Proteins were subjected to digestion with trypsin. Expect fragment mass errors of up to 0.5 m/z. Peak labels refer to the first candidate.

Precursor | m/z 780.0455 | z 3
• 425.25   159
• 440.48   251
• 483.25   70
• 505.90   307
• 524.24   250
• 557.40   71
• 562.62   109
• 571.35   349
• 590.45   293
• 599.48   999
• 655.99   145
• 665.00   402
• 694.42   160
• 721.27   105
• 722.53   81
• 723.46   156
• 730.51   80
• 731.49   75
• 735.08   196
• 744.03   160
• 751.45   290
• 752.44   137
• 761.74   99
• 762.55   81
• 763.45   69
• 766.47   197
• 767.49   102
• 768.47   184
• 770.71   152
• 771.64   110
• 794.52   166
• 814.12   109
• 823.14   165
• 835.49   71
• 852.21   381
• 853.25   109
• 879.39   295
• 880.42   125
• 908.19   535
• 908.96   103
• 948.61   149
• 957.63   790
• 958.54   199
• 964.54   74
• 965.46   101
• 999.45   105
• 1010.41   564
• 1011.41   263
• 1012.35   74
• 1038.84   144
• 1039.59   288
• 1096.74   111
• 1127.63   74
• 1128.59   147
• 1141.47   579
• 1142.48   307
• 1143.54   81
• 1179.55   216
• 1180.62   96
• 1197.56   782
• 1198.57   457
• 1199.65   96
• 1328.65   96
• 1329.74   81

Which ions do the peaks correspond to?
599.48: y11^2
957.63: b18^2
1197.56: y11
1141.47: b10
1010.41: b9
908.19: b17^2
1198.57: y11 M+1
665.00: y12^2
852.21: y8
571.35: b10^2
505.90: b9^2
1142.48: b10 M+1
879.39: b8
590.45: y11-H2O^2
751.45: y7
1011.41: b9 M+1
440.48: b8^2
524.24: y4
1179.55: y11-H2O
794.52: b14^2
823.14: b15^2
694.42: y6
744.03: b13^2
425.25: y3
948.61: b18-H2O^2
655.99: y12-H2O^2
1038.84: b19^2
752.44: y7 M+1
880.42: b8 M+1
1096.74: b20^2
853.25: y8 M+1
999.45: y9
1180.62: y11-H2O M+1
1328.65: y12
1329.74: y12 M+1
730.51: y13^2

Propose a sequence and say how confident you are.
HAIDQSNLMMPTFTGGIVYDK
Confidence: confident
Lower-ranked matches: nothing close

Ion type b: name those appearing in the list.
b8, b9, b10, b13, b14, b15, b17, b18, b19 and b20.